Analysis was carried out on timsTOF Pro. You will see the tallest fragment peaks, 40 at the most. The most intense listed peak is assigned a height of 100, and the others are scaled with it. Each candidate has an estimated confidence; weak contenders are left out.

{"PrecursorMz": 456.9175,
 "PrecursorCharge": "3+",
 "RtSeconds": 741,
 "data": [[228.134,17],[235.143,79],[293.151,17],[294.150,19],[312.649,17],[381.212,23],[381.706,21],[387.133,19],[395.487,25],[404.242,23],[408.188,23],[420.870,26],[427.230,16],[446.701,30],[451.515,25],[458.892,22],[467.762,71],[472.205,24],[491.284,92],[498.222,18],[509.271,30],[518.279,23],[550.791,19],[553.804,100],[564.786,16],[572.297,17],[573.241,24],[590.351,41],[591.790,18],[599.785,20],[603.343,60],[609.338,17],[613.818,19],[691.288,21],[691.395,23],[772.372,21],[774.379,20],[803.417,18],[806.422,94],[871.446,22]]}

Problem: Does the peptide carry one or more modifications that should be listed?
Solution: No reportable modification.

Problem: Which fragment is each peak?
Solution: 404.24 y4, 491.28 y5 +S, 590.35 y6 +V, 691.40 y7 +T, 806.42 y8 +D, 467.76 y9²⁺ +K, 518.28 y10²⁺ +T, 553.80 y11²⁺ +A, 603.34 y12²⁺ +V, 235.14 a2

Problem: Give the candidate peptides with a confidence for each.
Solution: YVATKDTVSSVAK
Posterior probability: 99%
Close rivals: none

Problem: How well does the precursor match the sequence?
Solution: +0.7 ppm, based on a calculated m/z of 456.9172.